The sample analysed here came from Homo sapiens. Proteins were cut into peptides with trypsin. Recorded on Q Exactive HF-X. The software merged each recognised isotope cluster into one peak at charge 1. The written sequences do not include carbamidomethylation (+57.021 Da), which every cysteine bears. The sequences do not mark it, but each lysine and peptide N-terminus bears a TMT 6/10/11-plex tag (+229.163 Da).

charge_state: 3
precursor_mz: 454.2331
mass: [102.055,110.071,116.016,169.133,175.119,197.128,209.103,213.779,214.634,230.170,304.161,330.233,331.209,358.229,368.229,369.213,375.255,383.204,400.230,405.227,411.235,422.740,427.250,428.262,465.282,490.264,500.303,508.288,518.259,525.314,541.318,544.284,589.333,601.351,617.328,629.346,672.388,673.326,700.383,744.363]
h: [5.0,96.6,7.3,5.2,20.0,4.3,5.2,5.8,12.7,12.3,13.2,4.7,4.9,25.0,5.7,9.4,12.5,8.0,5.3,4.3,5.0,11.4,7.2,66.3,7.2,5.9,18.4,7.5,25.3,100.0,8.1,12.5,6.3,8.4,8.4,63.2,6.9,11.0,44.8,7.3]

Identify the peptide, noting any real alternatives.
{"QCVAEGSPQR": "high"}

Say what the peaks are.
- 518.26: b(2)
- 358.23: b(1)
- 175.12: y(1)
- 544.28: y(5)
- 230.17: intact tag
- 673.33: y(6)
- 617.33: b(3)
- 383.20: y(3)-NH3
- 744.36: y(7)
- 589.33: a(3)
- 490.26: a(2)
- 400.23: y(3)
- 102.06: E immonium
- 330.23: a(1)